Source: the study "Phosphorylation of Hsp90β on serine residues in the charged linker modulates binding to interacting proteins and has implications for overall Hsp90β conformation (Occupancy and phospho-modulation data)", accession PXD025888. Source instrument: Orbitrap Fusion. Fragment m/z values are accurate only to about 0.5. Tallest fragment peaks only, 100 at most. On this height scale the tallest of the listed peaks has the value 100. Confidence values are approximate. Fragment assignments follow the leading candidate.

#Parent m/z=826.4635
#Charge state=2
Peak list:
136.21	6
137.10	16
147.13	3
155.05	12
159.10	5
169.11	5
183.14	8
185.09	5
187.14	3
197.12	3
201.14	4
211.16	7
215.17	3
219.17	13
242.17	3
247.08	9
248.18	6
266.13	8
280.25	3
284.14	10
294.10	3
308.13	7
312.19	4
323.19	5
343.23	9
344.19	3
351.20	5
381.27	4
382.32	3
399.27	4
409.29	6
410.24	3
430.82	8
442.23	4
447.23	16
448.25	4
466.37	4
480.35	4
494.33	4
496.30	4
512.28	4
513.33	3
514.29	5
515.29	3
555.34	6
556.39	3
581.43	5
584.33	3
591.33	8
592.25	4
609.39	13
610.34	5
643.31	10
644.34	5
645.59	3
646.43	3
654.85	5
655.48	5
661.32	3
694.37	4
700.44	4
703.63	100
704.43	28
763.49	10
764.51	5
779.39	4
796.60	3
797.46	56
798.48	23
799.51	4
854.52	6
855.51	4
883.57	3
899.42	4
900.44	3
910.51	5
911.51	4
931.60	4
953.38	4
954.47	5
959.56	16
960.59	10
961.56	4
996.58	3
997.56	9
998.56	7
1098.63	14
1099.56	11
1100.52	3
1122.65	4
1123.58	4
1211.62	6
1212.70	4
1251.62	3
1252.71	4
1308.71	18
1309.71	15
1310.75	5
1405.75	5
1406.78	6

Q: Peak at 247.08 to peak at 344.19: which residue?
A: The observed gap, 97.11, agrees with the residue mass of proline (P), 97.05.

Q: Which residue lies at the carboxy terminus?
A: K, that is, lysine.

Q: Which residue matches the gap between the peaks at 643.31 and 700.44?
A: The residue matching the gap of 57.13 is glycine (G), residue mass 57.02.

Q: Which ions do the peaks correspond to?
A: y1 +K(+8) (155.05) | y2 +E (284.14) | y3 +Y (447.23) | y5 +PV (643.31) | y6 +G (700.44) | y7 +P (797.46) | y8 +L (910.51) | y9 +S (997.56) | y10 +T (1098.63) | y11 +L (1211.62) | y12 +P (1308.71) | y12++ (654.85) | y13 +P (1405.75) | y13++ (703.63) | b2 +VF (247.08) | b3 +P (344.19) | b8 (855.51) | y1-H2O (137.10) | y2-H2O (266.13) | y7-H2O (779.39) | a2 (219.17) | y3 iso1 (448.25) | y5 iso1 (644.34) | y7 iso1 (798.48) | y9 iso1 (998.56) | y10 iso1 (1099.56) | y11 iso1 (1212.70) | y12 iso1 (1309.71) | y13 iso1 (1406.78)

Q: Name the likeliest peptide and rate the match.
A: VFPPLTSLPGPVYEK(+8)
Confidence: high

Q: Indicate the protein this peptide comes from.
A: Rho GTPase-activating protein 4 (ARHGAP4, P98171), residues 694 to 708.

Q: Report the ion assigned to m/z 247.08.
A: m/z 247.08 is identified as b2, representing the first 2 residues (VF), charge 1+.

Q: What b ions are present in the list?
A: b2, b3 and b8.

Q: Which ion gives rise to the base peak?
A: That's y13++ at m/z 703.63, in other words the last 13 residues (PPLTSLPGPVYEK), charge 2+.